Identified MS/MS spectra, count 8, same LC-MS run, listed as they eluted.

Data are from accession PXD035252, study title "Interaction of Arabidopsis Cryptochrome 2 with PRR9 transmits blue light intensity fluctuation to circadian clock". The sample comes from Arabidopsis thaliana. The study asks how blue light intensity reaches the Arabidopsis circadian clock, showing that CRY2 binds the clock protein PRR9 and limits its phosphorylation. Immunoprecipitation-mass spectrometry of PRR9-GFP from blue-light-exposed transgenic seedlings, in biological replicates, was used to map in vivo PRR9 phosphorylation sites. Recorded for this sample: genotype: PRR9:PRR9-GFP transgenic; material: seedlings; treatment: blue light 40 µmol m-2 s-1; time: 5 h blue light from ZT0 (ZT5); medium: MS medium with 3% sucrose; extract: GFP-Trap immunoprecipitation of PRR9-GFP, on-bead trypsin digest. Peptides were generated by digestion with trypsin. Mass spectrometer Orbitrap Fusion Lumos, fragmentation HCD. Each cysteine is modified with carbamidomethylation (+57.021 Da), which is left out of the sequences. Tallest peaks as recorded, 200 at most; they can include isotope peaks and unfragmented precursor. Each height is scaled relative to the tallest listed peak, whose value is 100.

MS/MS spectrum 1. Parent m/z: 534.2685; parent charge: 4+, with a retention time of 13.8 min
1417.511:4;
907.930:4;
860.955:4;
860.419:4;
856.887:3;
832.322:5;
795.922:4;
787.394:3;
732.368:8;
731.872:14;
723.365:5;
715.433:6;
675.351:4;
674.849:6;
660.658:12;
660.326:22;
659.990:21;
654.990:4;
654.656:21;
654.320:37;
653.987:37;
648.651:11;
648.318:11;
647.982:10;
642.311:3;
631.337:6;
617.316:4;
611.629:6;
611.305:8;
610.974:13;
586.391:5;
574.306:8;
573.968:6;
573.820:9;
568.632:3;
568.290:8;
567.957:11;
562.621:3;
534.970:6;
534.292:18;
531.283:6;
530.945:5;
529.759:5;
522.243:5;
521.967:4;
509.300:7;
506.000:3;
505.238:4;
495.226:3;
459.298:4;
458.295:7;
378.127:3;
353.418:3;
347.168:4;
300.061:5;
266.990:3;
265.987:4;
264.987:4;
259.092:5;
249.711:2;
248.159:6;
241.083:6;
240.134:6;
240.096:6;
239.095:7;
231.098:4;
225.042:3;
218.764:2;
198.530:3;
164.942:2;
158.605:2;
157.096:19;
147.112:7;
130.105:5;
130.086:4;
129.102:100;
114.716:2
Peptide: GVEEEKNSDESSKEKPLTK (secure, 99%)
Elemental formula: C88H148N24O37
Share of listed intensity explained: 51%
Fragment assignments: 129.102 = a2, 130.086 = y1-NH3, 130.105 = a2 iso1, 147.112 = y1, 157.096 = b2, 231.098 = internal-EE-CO, 241.083 = internal-EE-H2O, 248.159 = y2, 259.092 = internal-EE, 458.295 = y4, 459.298 = y4 iso1, 509.300 = y9++, 529.759 = p-H2O++++, 530.945 = y14+++, 531.283 = y14+++ iso1, 573.820 = y10++, 573.968 = y15+++, 574.306 = y15+++ iso1, 586.391 = y5, 631.337 = y11++, 659.990 = y17+++, 660.326 = y17+++ iso1, 660.658 = y17+++ iso2, 674.849 = y12++, 675.351 = y12++ iso1, 715.433 = y6, 723.365 = y13-NH3++, 731.872 = y13++, 732.368 = y13++ iso1, 795.922 = y14++

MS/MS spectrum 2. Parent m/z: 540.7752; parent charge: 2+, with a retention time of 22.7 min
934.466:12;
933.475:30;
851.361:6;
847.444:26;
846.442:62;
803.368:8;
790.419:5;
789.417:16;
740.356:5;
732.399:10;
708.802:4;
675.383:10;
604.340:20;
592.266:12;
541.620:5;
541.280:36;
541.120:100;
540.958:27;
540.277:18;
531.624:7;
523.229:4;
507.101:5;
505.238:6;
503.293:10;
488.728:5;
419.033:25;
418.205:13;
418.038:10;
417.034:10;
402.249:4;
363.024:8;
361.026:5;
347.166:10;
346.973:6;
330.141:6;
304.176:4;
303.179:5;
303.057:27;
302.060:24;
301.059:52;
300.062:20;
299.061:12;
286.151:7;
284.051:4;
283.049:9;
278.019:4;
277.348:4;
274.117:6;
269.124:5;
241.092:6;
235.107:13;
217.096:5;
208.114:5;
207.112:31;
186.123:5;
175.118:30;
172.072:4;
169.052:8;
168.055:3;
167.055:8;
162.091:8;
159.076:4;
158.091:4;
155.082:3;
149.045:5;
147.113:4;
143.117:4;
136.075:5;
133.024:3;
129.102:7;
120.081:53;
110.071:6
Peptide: FSGGGATTVQR (secure, 99%)
Elemental formula: C45H73N15O16
Share of listed intensity explained: 37%
Fragment assignments: 120.081 = imm F, 158.091 = y1-NH3, 172.072 = internal-GGG, 175.118 = y1, 207.112 = a2, 208.114 = a2 iso1, 217.096 = b2-H2O, 235.107 = b2, 274.117 = b3-H2O, 286.151 = y2-NH3, 303.179 = y2, 402.249 = y3, 503.293 = y4, 604.340 = y5, 675.383 = y6, 732.399 = y7, 789.417 = y8, 790.419 = y8 iso1, 846.442 = y9, 847.444 = y9 iso1, 933.475 = y10

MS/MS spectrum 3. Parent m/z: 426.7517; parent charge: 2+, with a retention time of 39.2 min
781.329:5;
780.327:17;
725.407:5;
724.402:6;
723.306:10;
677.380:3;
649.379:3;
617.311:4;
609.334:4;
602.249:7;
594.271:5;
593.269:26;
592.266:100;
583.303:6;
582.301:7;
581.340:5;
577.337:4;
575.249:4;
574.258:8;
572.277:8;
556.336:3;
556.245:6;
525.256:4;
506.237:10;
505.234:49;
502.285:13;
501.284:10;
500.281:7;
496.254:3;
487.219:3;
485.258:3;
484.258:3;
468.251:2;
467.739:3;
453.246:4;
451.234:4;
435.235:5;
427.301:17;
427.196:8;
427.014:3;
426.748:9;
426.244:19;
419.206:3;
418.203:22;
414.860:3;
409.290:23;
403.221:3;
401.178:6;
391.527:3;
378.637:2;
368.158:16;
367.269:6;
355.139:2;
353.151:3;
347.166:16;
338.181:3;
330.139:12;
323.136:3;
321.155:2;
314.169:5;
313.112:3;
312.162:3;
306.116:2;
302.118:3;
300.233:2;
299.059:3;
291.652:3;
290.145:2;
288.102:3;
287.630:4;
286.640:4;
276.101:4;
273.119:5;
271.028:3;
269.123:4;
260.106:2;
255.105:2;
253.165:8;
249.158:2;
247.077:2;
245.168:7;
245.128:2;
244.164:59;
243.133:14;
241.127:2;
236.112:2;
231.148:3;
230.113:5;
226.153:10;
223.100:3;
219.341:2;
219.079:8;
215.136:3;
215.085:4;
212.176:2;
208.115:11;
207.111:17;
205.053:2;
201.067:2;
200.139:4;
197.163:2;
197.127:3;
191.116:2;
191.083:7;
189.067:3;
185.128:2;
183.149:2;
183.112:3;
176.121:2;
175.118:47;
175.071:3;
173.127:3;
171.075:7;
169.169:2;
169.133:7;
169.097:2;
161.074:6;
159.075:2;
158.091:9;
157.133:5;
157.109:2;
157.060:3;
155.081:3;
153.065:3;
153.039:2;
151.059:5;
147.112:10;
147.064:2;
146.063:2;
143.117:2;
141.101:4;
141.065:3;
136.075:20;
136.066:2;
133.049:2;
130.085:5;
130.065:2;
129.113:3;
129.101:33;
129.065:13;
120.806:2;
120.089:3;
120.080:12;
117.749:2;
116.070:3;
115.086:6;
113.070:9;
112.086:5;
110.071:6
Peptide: KFGYIPK (probable, 90%)
Elemental formula: C43H65N9O9
Share of listed intensity explained: 18%
Fragment assignments: 120.080 = imm F, 129.101 = y1-H2O, 130.085 = y1-NH3, 136.075 = imm Y, 147.112 = y1, 226.153 = y2-H2O, 244.164 = y2, 245.168 = y2 iso1, 426.748 = p++, 496.254 = b4, 577.337 = y5, 581.340 = a5, 609.334 = b5, 724.402 = y6, 725.407 = y6 iso1

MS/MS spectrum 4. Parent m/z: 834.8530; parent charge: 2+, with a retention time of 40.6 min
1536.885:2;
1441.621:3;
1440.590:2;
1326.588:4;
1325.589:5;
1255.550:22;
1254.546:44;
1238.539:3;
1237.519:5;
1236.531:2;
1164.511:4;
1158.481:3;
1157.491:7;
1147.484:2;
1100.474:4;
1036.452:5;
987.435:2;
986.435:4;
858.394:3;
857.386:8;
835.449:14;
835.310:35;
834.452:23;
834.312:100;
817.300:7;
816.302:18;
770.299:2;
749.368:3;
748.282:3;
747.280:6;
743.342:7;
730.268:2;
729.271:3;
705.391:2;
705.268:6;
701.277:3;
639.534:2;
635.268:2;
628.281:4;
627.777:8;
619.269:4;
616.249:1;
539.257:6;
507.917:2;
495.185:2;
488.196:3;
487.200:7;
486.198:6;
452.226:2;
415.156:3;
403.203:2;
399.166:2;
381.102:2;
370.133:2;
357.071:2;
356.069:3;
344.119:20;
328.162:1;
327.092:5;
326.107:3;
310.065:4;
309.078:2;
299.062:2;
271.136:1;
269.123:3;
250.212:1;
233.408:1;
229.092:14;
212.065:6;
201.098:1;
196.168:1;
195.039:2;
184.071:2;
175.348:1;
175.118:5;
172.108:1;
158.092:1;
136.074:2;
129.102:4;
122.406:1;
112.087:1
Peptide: NNDAPGNENGFSGGYR (secure, 99%)
Elemental formula: C68H97N23O27
Share of listed intensity explained: 40%
Source protein: RGG repeats nuclear RNA binding protein C (RGGC, Q9LVT8)
Taxon: Arabidopsis thaliana
Fragment assignments: 112.087 = imm R-NH3, 136.074 = imm Y, 158.092 = y1-NH3, 175.118 = y1, 201.098 = a2, 212.065 = b2-NH3, 229.092 = b2, 269.123 = internal-PGN, 326.107 = b3-H2O, 327.092 = b3-NH3, 344.119 = b3, 415.156 = b4, 452.226 = y4, 495.185 = b5-NH3, 539.257 = y5, 619.269 = y12-NH3++, 627.777 = y12++, 628.281 = y12++ iso1, 743.342 = y7, 857.386 = y8, 858.394 = y8 iso1, 986.435 = y9, 987.435 = y9 iso1, 1100.474 = y10, 1157.491 = y11, 1236.531 = y12-H2O, 1237.519 = y12-NH3, 1254.546 = y12, 1255.550 = y12 iso1, 1325.589 = y13, 1326.588 = y13 iso1, 1440.590 = y14

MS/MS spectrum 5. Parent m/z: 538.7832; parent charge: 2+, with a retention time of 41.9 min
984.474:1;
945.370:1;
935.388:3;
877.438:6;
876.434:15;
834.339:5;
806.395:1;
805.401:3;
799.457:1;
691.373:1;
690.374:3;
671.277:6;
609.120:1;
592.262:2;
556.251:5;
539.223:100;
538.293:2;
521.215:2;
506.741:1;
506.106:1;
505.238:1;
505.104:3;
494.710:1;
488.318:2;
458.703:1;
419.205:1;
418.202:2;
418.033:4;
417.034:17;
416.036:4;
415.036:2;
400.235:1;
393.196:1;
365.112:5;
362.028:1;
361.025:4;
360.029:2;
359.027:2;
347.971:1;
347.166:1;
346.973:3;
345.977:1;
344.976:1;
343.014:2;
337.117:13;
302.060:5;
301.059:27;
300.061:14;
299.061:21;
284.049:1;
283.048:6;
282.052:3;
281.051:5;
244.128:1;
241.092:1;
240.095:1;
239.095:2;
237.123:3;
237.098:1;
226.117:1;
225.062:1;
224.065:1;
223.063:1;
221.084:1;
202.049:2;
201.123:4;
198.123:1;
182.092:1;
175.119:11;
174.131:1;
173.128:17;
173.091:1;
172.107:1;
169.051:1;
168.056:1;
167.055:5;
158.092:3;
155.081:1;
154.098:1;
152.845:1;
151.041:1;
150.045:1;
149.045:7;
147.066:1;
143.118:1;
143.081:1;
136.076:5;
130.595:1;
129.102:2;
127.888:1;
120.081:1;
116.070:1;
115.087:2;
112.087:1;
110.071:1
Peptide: TVADSDSIIR (secure, 98%)
Elemental formula: C44H77N13O18
Share of listed intensity explained: 17%
Fragment assignments: 112.087 = imm R-NH3, 158.092 = y1-NH3, 173.128 = a2, 174.131 = a2 iso1, 175.119 = y1, 201.123 = b2, 488.318 = y4, 690.374 = y6, 691.373 = y6 iso1, 805.401 = y7, 876.434 = y8, 877.438 = y8 iso1

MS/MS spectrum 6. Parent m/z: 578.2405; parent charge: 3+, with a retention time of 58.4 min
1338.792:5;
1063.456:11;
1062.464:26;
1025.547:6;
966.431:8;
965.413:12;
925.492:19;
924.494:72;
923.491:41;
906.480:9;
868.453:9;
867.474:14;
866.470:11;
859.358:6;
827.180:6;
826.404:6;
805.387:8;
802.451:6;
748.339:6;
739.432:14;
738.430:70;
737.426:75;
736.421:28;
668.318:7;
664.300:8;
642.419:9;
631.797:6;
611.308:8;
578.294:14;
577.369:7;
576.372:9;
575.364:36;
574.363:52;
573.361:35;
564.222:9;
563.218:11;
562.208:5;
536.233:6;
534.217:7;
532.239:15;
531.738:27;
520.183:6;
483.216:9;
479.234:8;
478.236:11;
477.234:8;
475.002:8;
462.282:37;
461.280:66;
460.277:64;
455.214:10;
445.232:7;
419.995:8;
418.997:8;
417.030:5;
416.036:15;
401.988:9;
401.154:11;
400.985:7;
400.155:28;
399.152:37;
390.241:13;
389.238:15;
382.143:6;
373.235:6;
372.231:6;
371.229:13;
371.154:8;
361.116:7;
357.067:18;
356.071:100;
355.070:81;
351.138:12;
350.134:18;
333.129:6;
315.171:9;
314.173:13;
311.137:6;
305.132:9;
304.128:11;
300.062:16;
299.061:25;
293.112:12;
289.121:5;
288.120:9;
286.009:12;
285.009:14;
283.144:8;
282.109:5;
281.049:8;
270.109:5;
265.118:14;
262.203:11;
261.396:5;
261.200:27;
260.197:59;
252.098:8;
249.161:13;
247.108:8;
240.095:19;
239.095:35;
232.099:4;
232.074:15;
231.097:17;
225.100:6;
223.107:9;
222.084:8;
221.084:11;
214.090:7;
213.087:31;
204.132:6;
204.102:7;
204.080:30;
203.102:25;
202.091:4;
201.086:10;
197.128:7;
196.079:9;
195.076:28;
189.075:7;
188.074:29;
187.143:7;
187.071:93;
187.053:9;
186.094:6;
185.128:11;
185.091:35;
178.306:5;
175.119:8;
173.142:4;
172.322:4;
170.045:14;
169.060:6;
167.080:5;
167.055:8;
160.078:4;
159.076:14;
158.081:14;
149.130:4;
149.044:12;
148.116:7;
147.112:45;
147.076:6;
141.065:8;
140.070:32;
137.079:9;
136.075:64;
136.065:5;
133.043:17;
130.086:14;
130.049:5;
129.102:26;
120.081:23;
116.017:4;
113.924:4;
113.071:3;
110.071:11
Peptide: CAEYFPCSTHFEGK (probable, 90%)
Elemental formula: C76H105N19O24S2
Share of listed intensity explained: 14%
Fragment assignments: 110.071 = imm H, 120.081 = imm F, 129.102 = y1-H2O, 130.086 = y1-NH3, 133.043 = a1, 136.075 = imm Y, 137.079 = imm Y iso1, 147.112 = y1, 148.116 = y1 iso1, 204.080 = a2, 204.132 = y2, 232.074 = b2, 361.116 = b3, 531.738 = y9++, 532.239 = y9++ iso1, 805.387 = y7, 965.413 = y8, 1062.464 = y9
Probably co-isolated: ETGEYIAELK, charge 2, m/z 576.79; its peaks: 231.097 = b2, 260.197 = y2, 288.120 = b3, 389.238 = y3, 460.277 = y4, 573.361 = y5, 736.421 = y6

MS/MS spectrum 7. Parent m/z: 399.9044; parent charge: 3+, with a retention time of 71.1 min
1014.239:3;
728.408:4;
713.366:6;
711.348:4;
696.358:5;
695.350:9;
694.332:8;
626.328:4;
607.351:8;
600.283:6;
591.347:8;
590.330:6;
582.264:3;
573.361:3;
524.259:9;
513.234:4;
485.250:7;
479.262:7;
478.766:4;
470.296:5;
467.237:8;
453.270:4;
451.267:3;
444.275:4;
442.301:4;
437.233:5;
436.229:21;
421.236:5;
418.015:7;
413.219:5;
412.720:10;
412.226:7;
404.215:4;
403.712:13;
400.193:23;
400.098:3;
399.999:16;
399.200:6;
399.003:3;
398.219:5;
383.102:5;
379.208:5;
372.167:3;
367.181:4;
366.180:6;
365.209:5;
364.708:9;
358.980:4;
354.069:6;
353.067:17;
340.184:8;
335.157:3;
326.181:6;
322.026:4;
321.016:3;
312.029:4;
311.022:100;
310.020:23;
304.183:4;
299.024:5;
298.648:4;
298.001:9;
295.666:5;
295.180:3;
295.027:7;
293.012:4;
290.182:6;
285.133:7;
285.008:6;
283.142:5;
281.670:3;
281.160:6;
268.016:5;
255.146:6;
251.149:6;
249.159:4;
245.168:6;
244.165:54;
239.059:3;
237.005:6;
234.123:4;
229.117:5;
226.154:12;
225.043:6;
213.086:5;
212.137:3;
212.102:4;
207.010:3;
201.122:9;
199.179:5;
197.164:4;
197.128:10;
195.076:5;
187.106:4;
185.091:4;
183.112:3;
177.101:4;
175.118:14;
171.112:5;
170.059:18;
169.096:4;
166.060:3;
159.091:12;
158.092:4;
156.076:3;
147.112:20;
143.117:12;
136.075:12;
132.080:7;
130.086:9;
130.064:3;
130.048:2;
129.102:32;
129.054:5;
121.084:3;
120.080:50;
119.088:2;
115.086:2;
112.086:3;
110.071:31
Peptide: KLDIHFSIPK (secure, 99%)
Elemental formula: C57H92N14O14
Share of listed intensity explained: 35%
Fragment assignments: 110.071 = imm H, 120.080 = imm F, 121.084 = imm F iso1, 129.102 = y1-H2O, 130.086 = y1-NH3, 147.112 = y1, 226.154 = y2-H2O, 244.165 = y2, 245.168 = y2 iso1, 295.180 = b5-H2O++, 295.666 = b5-NH3++, 304.183 = b5++, 340.184 = b3-NH3, 364.708 = y6++, 365.209 = y6++ iso1, 372.167 = internal-HFS, 398.219 = internal-IHF, 412.226 = b7-H2O++, 412.720 = b7-NH3++, 413.219 = b7-NH3++ iso1, 421.236 = b7++, 442.301 = a4, 444.275 = y4, 453.270 = b4-NH3, 470.296 = b4, 478.766 = y8++, 479.262 = internal-LDIH, 485.250 = internal-IHFS, 590.330 = b5-NH3, 591.347 = y5, 607.351 = b5, 728.408 = y6

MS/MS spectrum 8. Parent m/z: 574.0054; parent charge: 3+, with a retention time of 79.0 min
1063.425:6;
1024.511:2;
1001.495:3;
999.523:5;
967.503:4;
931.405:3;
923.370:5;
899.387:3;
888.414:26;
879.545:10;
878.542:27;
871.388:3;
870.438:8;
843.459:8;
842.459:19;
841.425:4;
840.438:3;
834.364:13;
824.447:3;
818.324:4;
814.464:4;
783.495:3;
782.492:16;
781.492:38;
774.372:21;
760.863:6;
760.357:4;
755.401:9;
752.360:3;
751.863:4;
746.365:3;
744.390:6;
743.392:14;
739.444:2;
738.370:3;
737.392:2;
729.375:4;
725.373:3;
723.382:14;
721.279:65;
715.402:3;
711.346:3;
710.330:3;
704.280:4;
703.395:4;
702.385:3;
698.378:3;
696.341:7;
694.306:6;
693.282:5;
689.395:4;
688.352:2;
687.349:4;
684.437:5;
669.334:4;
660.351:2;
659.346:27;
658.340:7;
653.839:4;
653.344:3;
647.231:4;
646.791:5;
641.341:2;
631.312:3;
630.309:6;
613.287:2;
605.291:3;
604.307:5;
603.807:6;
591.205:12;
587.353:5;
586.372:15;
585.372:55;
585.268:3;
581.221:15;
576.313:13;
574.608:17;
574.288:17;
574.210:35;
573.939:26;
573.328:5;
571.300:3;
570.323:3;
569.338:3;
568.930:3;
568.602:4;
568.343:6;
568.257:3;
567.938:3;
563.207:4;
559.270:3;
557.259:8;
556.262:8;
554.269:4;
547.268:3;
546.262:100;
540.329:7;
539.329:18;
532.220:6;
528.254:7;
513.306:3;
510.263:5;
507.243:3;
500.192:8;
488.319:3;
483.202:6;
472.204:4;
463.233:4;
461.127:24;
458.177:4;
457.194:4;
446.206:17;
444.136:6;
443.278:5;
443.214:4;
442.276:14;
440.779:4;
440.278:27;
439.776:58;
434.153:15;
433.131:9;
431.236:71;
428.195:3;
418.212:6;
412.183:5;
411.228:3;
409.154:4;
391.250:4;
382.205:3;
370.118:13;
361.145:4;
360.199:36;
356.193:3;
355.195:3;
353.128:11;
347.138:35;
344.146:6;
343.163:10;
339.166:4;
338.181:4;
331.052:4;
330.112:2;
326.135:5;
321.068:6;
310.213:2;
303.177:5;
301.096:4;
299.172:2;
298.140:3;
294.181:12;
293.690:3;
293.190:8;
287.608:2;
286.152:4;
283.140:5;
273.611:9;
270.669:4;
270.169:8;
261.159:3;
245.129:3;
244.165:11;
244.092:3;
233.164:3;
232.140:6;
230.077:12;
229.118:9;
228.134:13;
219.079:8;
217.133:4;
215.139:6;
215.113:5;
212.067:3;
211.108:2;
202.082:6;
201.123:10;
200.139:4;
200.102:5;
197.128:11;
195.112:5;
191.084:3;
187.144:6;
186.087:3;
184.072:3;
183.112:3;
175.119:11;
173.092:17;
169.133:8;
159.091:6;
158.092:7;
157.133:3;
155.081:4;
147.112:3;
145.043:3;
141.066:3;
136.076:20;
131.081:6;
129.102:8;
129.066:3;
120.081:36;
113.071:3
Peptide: LASKDDLVPPVPVLTR (probable, 90%)
Elemental formula: C78H134N20O23
Share of listed intensity explained: 23%
Fragment assignments: 157.133 = a2, 158.092 = y1-NH3, 175.119 = y1, 244.165 = a3, 293.190 = y5++, 293.690 = y5++ iso1, 294.181 = internal-VPP, 310.213 = internal-LVP, 344.146 = internal-DDL, 391.250 = y7++, 439.776 = y8++, 440.278 = y8++ iso1, 440.779 = y8++ iso2, 443.214 = internal-DDLV, 488.319 = y4, 568.343 = y5-NH3, 585.372 = y5, 586.372 = y5 iso1, 613.287 = b6-NH3, 630.309 = b6, 631.312 = b6 iso1, 684.437 = y6, 715.402 = a7, 743.392 = b7, 744.390 = b7 iso1, 781.492 = y7, 782.492 = y7 iso1, 783.495 = y7 iso2, 814.464 = a8, 824.447 = b8-H2O, 842.459 = b8, 843.459 = b8 iso1, 878.542 = y8, 879.545 = y8 iso1
Probably co-isolated: KLEAAGQGPFFGFQPK, charge 3, m/z 574.64; its peaks: 147.112 = y1, 513.306 = b5, 570.323 = b6, 576.313 = y5, 698.378 = b7, 723.382 = y6, 755.401 = b8, 967.503 = y8, 999.523 = b10